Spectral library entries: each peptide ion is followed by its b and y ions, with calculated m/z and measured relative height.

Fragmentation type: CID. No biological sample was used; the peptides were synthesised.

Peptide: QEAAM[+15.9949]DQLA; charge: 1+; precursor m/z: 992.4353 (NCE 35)
[547.218,8] [b5] [593.260,10] [y5] [662.245,24] [b6] [664.297,12] [y6] [735.334,16] [y7] [790.304,24] [b7]
[903.388,100] [b8]

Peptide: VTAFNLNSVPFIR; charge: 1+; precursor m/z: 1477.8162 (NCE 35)
[435.271,2] [y3] [532.324,100] [y4] [533.272,11] [b5] [631.393,46] [y5] [646.356,19] [b6] [718.425,43] [y6]
[760.399,15] [b7] [832.468,30] [y7] [847.431,23] [b8] [945.552,53] [y8] [946.499,24] [b9] [1043.552,2] [b10]
[1059.595,30] [y9] [1190.620,2] [b11] [1206.663,30] [y10] [1277.700,57] [y11] [1303.704,5] [b12] [1378.748,12] [y12]

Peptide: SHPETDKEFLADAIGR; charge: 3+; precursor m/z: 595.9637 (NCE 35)
[225.098,11] [b2] [226.100,1] [b4++] [398.185,2] [b7++] [416.262,3] [y4] [531.289,4] [y5] [536.241,3] [b9++]
[602.326,6] [y6] [628.301,3] [b11++] [667.268,1] [b6] [668.349,2] [y12++] [685.815,3] [b12++] [715.410,3] [y7]
[721.333,2] [b13++] [777.875,1] [b14++] [781.396,100] [y14++] [795.363,2] [b7] [862.478,2] [y8]

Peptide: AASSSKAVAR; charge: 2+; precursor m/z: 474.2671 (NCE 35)
[143.081,5] [b2] [175.119,9] [y1] [230.114,4] [b3] [246.156,7] [y2] [272.682,3] [y5++] [316.198,5] [y6++]
[345.224,10] [y3] [359.714,17] [y7++] [387.211,1] [b9++] [403.230,100] [y8++] [416.262,36] [y4] [438.749,24] [y9++]
[532.273,3] [b6] [544.357,18] [y5] [603.310,6] [b7] [631.389,23] [y6] [702.378,4] [b8] [718.421,13] [y7]
[773.415,4] [b9] [805.453,19] [y8]

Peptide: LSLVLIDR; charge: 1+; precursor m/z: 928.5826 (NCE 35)
[314.207,18] [b3] [403.230,6] [y3] [413.276,100] [b4] [516.314,30] [y4] [526.360,58] [b5] [615.382,21] [y5]
[639.444,27] [b6] [728.466,46] [y6] [754.471,24] [b7] [815.499,38] [y7]

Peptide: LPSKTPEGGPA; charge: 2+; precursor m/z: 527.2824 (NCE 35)
[187.108,5] [y2] [211.144,5] [b2] [244.129,1] [y3] [301.151,1] [y4] [312.689,1] [b6++] [422.214,1] [y9++]
[426.271,5] [b4] [434.232,2] [b9++] [470.740,100] [y10++] [482.759,4] [b10++] [628.294,5] [y7] [753.414,3] [b7]
[756.389,3] [y8] [810.436,2] [b8] [843.421,19] [y9] [867.457,9] [b9] [940.473,5] [y10]

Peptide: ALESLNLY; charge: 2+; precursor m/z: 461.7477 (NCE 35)
[182.081,52] [y1] [185.128,12] [b2] [628.330,2] [b6] [738.367,40] [y6] [741.414,100] [b7]

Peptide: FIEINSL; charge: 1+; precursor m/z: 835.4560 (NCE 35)
[261.160,15] [b2] [333.177,7] [y3] [390.202,57] [b3] [446.261,11] [y4] [503.286,47] [b4] [575.304,25] [y5]
[617.329,53] [b5] [688.388,2] [y6] [704.361,100] [b6]

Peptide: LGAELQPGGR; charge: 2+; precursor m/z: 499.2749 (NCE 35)
[171.113,3] [b2] [242.150,5] [b3] [257.640,2] [y5++] [289.162,1] [y3] [314.182,2] [y6++] [371.193,17] [b4]
[386.215,100] [y4] [414.222,9] [y8++] [442.733,2] [y9++] [484.277,19] [b5] [514.273,35] [y5] [612.335,52] [b6]
[627.357,25] [y6] [756.400,10] [y7] [827.437,4] [y8] [884.458,4] [y9]

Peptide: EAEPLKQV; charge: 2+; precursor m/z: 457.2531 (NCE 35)
[201.087,5] [b2] [246.145,14] [y2] [292.692,51] [y5++] [330.130,18] [b3] [357.213,17] [y6++] [374.240,31] [y3]
[398.714,7] [b7++] [427.182,2] [b4] [487.324,3] [y4] [540.266,4] [b5] [584.377,100] [y5] [668.361,10] [b6]
[713.419,8] [y6] [796.420,14] [b7]

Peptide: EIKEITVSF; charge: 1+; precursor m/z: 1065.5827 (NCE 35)
[371.229,7] [b3] [453.234,2] [y4] [500.271,5] [b4] [566.318,3] [y5] [613.356,11] [b5] [695.361,2] [y6]
[714.403,36] [b6] [813.472,100] [b7] [823.456,6] [y7] [900.504,55] [b8] [936.540,4] [y8]

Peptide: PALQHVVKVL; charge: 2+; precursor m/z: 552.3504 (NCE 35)
[231.170,3] [y2] [282.181,1] [b3] [347.734,8] [y6++] [359.265,6] [y3] [373.221,1] [b7++] [410.240,2] [b4]
[437.269,19] [b8++] [458.334,19] [y4] [468.305,1] [y8++] [486.803,100] [b9++] [503.824,2] [y9++] [557.402,1] [y5]
[646.367,6] [b6] [694.461,3] [y6] [745.436,13] [b7] [873.531,5] [b8] [935.604,1] [y8]